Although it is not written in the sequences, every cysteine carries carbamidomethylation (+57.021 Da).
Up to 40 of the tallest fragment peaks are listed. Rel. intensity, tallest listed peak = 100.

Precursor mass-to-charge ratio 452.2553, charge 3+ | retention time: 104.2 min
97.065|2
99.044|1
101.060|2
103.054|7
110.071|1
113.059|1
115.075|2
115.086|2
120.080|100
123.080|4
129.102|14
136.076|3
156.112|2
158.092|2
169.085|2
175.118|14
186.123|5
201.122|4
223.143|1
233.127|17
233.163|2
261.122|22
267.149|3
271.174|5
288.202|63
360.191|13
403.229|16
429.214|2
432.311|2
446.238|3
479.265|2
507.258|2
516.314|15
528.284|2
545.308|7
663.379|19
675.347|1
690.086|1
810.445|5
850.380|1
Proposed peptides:
- GKPYVFFLDIR: 98%
PTMs: none; Backbone bonds with an ion: 8 of 10; Protein match: Choline transporter-like protein (MEDL_39731, A0A8S3TC62); Protein positions: 93-103; Precursor neutral mass: 1353.744 Da; Residues the ladder does not order: G1-K2, P3-Y4
Matched peaks:
97.065|2 = ?
99.044|1 = ?
101.060|2 = ?
103.054|7 = ?
110.071|1 = ?
113.059|1 = ?
115.075|2 = ?
115.086|2 = ?
120.080|100 = imm(F)
123.080|4 = ?
129.102|14 = ?
136.076|3 = imm(Y)
156.112|2 = ?
158.092|2 = y1-NH3+
169.085|2 = ?
175.118|14 = y1+
186.123|5 = b2+
201.122|4 = ?
223.143|1 = ?
233.127|17 = internal PY-CO
233.163|2 = ?
261.122|22 = internal PY
267.149|3 = ?
271.174|5 = y2-NH3+
288.202|63 = y2+
360.191|13 = internal PYV
403.229|16 = y3+
429.214|2 = b4-NH3+
432.311|2 = ?
446.238|3 = b4+
479.265|2 = ?
507.258|2 = internal PYVF
516.314|15 = y4+
528.284|2 = b5-NH3+
545.308|7 = b5+
663.379|19 = y5+
675.347|1 = b6-NH3+
690.086|1 = ?
810.445|5 = y6+
850.380|1 = ?

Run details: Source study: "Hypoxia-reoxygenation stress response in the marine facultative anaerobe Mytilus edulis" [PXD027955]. In terms of species, the sample is from Mytilus edulis. Sample conditions: material: digestive gland mitochondria; extract: phosphoprotein enrichment; treatment: normoxic control. Digestion protease: trypsin. For these measurements the instrument was Q Exactive.